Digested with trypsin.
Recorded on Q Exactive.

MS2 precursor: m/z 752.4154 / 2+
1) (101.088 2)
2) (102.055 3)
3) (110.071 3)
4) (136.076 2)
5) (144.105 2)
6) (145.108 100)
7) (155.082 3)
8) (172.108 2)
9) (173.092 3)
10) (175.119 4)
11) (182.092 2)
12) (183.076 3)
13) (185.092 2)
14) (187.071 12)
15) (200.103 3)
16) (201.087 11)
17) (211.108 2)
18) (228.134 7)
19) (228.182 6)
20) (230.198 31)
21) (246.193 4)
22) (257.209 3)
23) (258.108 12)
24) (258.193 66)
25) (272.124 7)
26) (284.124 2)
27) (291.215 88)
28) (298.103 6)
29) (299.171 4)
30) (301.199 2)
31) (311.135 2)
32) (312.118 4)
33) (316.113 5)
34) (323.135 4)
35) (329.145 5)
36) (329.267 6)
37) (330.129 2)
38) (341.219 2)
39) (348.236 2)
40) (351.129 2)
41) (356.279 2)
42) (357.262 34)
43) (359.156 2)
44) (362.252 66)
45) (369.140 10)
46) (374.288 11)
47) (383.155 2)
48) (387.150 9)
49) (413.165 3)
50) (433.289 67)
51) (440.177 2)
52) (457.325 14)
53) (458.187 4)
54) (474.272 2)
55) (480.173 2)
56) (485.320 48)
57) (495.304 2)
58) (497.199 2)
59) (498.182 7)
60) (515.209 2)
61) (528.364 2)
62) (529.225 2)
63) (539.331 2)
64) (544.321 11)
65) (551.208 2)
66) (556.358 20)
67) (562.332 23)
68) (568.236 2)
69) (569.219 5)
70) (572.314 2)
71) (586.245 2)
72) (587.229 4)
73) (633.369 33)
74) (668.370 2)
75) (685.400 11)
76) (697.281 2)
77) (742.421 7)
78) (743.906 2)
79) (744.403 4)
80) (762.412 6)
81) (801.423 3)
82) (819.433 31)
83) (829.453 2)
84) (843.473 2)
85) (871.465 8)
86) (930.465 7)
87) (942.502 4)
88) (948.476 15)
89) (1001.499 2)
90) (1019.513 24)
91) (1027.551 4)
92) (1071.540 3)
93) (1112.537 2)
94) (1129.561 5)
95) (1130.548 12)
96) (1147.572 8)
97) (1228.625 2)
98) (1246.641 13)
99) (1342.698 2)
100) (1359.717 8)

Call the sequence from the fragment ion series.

At charge 2+, a precursor m/z of 752.4154 gives a neutral mass of 1502.816 Da.

Series: y; read from: C-terminus; start: water plus a proton (19.018):
y1 291.215: +272.197 = K(+144.10)
y2 362.252: +71.037 = A
y3 433.289: +71.037 = A
y4 562.332: +129.043 = E
y5 633.369: +71.037 = A
y6 762.412: +129.043 = E
y7 819.433: +57.021 = G
y8 948.476: +129.043 = E
y9 1019.513: +71.037 = A
y10 1147.572: +128.059 = Q
y11 1246.641: +99.069 = V
Remainder from the last y ion to MH+: 257.18 = L/I with the terminal +144.10

b series (read from the N-terminus; start 1.007, a proton):
b1 258.193: +257.186 = L/I with the terminal +144.10
b2 357.262: +99.069 = V
b3 485.320: +128.058 = Q
b4 556.358: +71.038 = A
b5 685.400: +129.042 = E
b6 742.421: +57.021 = G
b7 871.465: +129.044 = E
b8 942.502: +71.037 = A
b9 1071.540: +129.038 = E
Subtract the last b ion from the whole peptide (MH+, less water): 414.27 = residues left unassigned

The peptide matched here is [iTRAQ4plex]-IVQAEGEAEAAK[iTRAQ4plex]; its mass is calculated as 1502.818 Da. These steps cannot tell L from I.

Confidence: 0.99
Peak labels:
- 291.22: y1 +K[iTRAQ4plex]
- 362.25: y2 +A
- 433.29: y3 +A
- 562.33: y4 +E
- 633.37: y5 +A
- 762.41: y6 +E
- 819.43: y7 +G
- 948.48: y8 +E
- 1019.51: y9 +A
- 1147.57: y10 +Q
- 1246.64: y11 +V
- 258.19: b1 +[iTRAQ4plex]-I
- 357.26: b2 +V
- 485.32: b3 +Q
- 556.36: b4 +A
- 685.40: b5 +E
- 742.42: b6 +G
- 871.47: b7 +E
- 942.50: b8 +A
- 1071.54: b9 +E
- 544.32: y4-18
- 744.40: y6-18
- 801.42: y7-18
- 930.47: y8-18
- 1001.50: y9-18
- 1129.56: y10-18
- 1130.55: y10-17
- 1228.63: y11-18
- 539.33: b4-17
- 668.37: b5-17
- 230.20: a1
- 329.27: a2
- 457.33: a3
- 528.36: a4
- 843.47: a7
- 743.91: precursor-17^2
- 172.11: internal-QA-28
- 173.09: internal-AE-28
- 183.08: internal-AE-18
- 187.07: internal-EG
- 200.10: internal-QA
- 201.09: internal-AE
- 228.13: internal-VQ
- 258.11: internal-AEG
- 272.12: internal-AEA
- 298.10: internal-EGE-18
- 299.17: internal-VQA
- 311.14: internal-QAE-18
- 312.12: internal-EAE-18
- 316.11: internal-EGE
- 329.15: internal-QAE
- 330.13: internal-EAE
- 387.15: internal-AEGE
- 102.06: E immonium
- 145.11: intact tag